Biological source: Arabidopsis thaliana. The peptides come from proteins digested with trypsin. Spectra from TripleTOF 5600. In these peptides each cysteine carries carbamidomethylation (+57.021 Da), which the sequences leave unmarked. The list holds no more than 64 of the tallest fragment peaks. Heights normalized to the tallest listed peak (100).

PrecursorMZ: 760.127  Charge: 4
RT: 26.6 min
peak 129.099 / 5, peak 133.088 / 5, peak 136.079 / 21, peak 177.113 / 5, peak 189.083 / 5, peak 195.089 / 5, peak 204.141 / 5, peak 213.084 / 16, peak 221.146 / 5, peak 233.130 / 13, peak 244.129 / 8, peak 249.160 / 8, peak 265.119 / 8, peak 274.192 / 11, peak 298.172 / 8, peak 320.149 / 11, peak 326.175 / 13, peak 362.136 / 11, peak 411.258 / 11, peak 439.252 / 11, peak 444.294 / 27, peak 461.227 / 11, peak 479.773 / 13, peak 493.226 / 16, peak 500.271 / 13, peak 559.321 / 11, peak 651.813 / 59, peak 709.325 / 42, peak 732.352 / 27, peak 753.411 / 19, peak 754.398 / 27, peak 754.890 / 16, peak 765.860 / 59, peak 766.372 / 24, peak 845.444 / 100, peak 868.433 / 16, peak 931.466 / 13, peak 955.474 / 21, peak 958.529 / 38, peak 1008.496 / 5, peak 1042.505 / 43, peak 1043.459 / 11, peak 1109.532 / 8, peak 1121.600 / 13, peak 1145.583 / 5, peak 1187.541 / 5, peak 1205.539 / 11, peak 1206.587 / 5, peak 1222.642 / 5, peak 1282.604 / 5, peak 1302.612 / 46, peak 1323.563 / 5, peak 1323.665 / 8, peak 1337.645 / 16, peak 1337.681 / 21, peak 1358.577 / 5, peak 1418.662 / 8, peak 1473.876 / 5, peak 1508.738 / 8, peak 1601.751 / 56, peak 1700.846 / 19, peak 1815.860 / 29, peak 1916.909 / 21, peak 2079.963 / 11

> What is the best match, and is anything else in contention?
DKYPDLIIYTDVALDPYSSDGHDGIVR 99%

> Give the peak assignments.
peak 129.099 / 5 [?], peak 133.088 / 5 [?], peak 136.079 / 21 [Y immonium], peak 177.113 / 5 [?], peak 189.083 / 5 [?], peak 195.089 / 5 [internal-GH], peak 204.141 / 5 [?], peak 213.084 / 16 [?], peak 221.146 / 5 [?], peak 233.130 / 13 [?], peak 244.129 / 8 [b2], peak 249.160 / 8 [?], peak 265.119 / 8 [internal-YT], peak 274.192 / 11 [y2], peak 298.172 / 8 [?], peak 320.149 / 11 [?], peak 326.175 / 13 [internal-PDL], peak 362.136 / 11 [?], peak 411.258 / 11 [?], peak 439.252 / 11 [?], peak 444.294 / 27 [y4], peak 461.227 / 11 [?], peak 479.773 / 13 [b8^2], peak 493.226 / 16 [?], peak 500.271 / 13 [?], peak 559.321 / 11 [y5], peak 651.813 / 59 [y12^2], peak 709.325 / 42 [y13^2], peak 732.352 / 27 [b6], peak 753.411 / 19 [y7], peak 754.398 / 27 [b13^2], peak 754.890 / 16 [?], peak 765.860 / 59 [y14^2], peak 766.372 / 24 [?], peak 845.444 / 100 [b7], peak 868.433 / 16 [y8], peak 931.466 / 13 [?], peak 955.474 / 21 [y9], peak 958.529 / 38 [b8], peak 1008.496 / 5 [?], peak 1042.505 / 43 [y10], peak 1043.459 / 11 [?], peak 1109.532 / 8 [?], peak 1121.600 / 13 [b9], peak 1145.583 / 5 [?], peak 1187.541 / 5 [y11-H2O], peak 1205.539 / 11 [y11], peak 1206.587 / 5 [?], peak 1222.642 / 5 [b10], peak 1282.604 / 5 [?], peak 1302.612 / 46 [y12], peak 1323.563 / 5 [?], peak 1323.665 / 8 [?], peak 1337.645 / 16 [b11], peak 1337.681 / 21 [?], peak 1358.577 / 5 [?], peak 1418.662 / 8 [?], peak 1473.876 / 5 [?], peak 1508.738 / 8 [?], peak 1601.751 / 56 [y15], peak 1700.846 / 19 [y16], peak 1815.860 / 29 [y17], peak 1916.909 / 21 [y18], peak 2079.963 / 11 [y19]